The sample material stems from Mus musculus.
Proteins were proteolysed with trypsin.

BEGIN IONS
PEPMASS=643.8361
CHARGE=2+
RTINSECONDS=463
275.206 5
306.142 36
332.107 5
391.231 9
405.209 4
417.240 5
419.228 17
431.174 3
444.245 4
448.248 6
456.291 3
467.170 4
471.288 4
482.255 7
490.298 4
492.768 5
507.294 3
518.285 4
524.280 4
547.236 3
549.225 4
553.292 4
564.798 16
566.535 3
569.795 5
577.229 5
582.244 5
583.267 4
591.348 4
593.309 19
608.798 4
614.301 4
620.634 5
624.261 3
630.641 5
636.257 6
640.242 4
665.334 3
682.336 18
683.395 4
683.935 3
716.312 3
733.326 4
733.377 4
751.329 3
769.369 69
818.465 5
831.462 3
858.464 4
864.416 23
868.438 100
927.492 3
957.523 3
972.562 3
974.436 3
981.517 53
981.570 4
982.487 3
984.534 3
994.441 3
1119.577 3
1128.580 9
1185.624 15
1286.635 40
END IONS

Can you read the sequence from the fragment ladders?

Converting the precursor at m/z 643.8361 (2+) to neutral mass gives 1285.658 Da.

y ions: C-terminus first, starting mass water plus a proton (19.018):
y2 275.206: +256.188 = a gap consistent with K + K
y4 553.292: +278.086 = a gap that could be D + Y, or M + M(+15.99)
y5 682.336: +129.044 = E
y6 769.369: +87.033 = S
y7 868.438: +99.069 = V
y8 981.517: +113.079 = L/I
y9 1128.580: +147.063 = F
The whole peptide (MH+) lies 158.08 above the last y ion, matching a gap that could be A + S, or G + T

Series: b; read from: N-terminus; start: a proton (1.007):
b 306.142: +305.135 = a gap, left open
b 419.228: +113.086 = L/I

Putting the steps together: (158.08 Da)FLVSE(278.086 Da)(256.188 Da). This is not a full sequence. L is written for L/I.

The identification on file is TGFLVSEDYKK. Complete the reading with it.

The gap of 158.08 is TG, calculated 158.069.
The gap of 278.086 is DY, calculated 278.090.
The gap of 256.188 is KK, calculated 256.190.
Peptide mass: 1285.655 Da (calculated).

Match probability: 0.99
Peak identities: 275.206 (y2), 306.142 (b3), 332.107 (int. SED), 391.231 (a4), 419.228 (b4), 431.174 (int. VSED), 482.255 (y8-H2O++), 553.292 (y4), 564.798 (y9++), 593.309 (y10++), 682.336 (y5), 769.369 (y6), 868.438 (y7), 981.517 (y8), 994.441 (b9-H2O), 1128.580 (y9)